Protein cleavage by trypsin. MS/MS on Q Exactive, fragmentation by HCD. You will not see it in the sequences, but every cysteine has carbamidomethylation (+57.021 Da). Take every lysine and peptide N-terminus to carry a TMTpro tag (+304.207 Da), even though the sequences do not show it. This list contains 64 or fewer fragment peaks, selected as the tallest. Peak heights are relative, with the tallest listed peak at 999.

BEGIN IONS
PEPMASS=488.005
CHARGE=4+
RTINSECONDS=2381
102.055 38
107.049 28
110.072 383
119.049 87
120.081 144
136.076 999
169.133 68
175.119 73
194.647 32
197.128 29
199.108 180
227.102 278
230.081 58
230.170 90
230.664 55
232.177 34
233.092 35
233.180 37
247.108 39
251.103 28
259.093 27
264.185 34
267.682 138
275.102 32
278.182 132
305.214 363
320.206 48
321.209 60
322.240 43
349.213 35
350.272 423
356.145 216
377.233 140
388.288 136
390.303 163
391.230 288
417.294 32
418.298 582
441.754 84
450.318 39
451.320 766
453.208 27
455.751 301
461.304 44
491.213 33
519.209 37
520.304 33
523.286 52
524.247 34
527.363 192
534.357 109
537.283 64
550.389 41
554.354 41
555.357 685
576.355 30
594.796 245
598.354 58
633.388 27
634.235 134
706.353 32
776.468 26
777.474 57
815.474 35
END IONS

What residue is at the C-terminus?
That is lysine (K).

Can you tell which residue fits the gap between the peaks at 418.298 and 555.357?
The interval measures 137.059 and matches histidine (H), residue mass 137.059.

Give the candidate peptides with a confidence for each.
1) LHPEEYDYM[Oxidation]K | 0.99

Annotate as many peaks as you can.
  102.055 imm E
  110.072 imm H
  136.076 imm Y
  199.108 internal PE-CO
  227.102 internal PE
  259.093 internal EE
  278.182 b2++
  305.214 tag ion
  356.145 internal PEE
  390.303 a1+
  391.230 b4++
  418.298 b1+
  451.320 y1+
  455.751 b5++
  519.209 internal PEEY
  527.363 a2+
  534.357 y2-CH4SO+
  537.283 b6++
  555.357 b2+
  594.796 b7++
  598.354 y2+
  634.235 internal PEEYD